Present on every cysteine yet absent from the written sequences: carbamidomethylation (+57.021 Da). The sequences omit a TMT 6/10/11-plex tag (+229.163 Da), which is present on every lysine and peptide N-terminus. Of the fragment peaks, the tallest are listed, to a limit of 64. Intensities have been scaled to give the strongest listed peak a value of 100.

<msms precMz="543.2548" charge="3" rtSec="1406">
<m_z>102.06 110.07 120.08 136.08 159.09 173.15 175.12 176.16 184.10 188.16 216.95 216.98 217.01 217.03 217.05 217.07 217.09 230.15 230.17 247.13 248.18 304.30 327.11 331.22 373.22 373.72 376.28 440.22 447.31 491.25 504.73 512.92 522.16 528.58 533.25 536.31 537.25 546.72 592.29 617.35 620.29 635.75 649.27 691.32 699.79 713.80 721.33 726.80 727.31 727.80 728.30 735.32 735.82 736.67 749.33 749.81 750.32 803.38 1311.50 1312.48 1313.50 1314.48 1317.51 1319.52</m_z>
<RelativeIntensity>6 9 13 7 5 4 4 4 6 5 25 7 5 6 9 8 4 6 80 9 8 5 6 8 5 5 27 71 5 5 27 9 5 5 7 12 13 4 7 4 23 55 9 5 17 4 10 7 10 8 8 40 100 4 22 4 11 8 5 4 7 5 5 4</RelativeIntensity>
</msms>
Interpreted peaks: no ion series assigned
Rank 1: no reliable match
Observed mass: 1626.743 Da

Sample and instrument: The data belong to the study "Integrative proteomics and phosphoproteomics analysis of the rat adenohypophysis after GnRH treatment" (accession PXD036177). Species sampled: Rattus norvegicus. The sample: material: adenohypophysis; multiplexed conditions: negative control and GnRH (gonadorelin) treated. Digestion enzyme: trypsin. Recorded with HCD fragmentation (instrument: Q Exactive HF).